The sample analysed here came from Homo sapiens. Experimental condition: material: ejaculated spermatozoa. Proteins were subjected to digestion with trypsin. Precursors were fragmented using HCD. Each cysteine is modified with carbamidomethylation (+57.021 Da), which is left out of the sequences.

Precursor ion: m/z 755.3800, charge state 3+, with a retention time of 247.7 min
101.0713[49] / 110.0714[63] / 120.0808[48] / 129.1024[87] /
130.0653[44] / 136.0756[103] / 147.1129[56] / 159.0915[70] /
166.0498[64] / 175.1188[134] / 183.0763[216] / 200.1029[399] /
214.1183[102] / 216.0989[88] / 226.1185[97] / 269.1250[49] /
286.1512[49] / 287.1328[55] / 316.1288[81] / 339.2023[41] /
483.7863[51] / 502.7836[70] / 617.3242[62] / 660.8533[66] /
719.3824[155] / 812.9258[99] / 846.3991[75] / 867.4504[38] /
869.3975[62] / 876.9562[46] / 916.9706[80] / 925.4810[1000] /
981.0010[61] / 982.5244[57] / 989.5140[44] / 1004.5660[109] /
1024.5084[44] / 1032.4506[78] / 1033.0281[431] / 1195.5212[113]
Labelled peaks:
175.1188: y1 +R
1004.5660: y8
502.7836: y8(2+)
812.9258: y13(2+)
876.9562: y14(2+) +Q
925.4810: y15(2+) +P
989.5140: y16(2+) +Q
1033.0281: y17(2+) +S
200.1029: b2 +AQ
287.1328: b3 +S
916.9706: y15-NH3(2+)
981.0010: y16-NH3(2+)
1024.5084: y17-NH3(2+)
183.0763: b2-NH3
269.1250: b3-H2O
216.0989: int(QS)
226.1185: int(QP)
339.2023: int(PQL)
101.0713: Q immonium
120.0808: F immonium
136.0756: Y immonium
Sequences that fit:
#1 AQSQPQLYQTDQGEVFLRR [0.90]
Mods: none
Elemental formula: C98H154N30O32
Monoisotopic mass: 2263.1345 Da
Bonds covered: 7 of 18
Organism: Homo sapiens
Order taken from the database: A1-Q2, L7-D11, Q12-R18